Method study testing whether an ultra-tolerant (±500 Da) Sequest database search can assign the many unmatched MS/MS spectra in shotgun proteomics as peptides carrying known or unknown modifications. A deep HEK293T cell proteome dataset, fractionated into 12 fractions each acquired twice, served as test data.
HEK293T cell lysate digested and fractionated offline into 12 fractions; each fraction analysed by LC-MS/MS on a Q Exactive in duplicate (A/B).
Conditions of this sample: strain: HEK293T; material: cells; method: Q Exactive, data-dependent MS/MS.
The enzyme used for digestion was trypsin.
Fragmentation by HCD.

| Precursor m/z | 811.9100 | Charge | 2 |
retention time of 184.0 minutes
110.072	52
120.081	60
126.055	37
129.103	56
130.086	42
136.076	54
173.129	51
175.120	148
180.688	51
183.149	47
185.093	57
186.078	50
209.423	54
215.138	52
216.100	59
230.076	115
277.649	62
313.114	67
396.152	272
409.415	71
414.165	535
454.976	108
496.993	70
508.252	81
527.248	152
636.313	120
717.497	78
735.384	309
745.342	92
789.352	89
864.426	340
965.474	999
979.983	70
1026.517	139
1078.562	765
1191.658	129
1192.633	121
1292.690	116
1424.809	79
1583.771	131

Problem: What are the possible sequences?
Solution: DNTTLLTQ[Deamidated]VQTTMR
Confidence in the match: 99%

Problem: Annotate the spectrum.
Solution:
- y1, 175.120
- internal-TL, 215.138
- internal-NT, 216.100
- b2, 230.076
- b3-H2O, 313.114
- b4-H2O, 414.165
- y4, 508.252
- b5-H2O, 527.248
- y5, 636.313
- y6, 735.384
- y7, 864.426
- y8, 965.474
- y9, 1078.562
- y11, 1292.690

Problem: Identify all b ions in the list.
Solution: b2.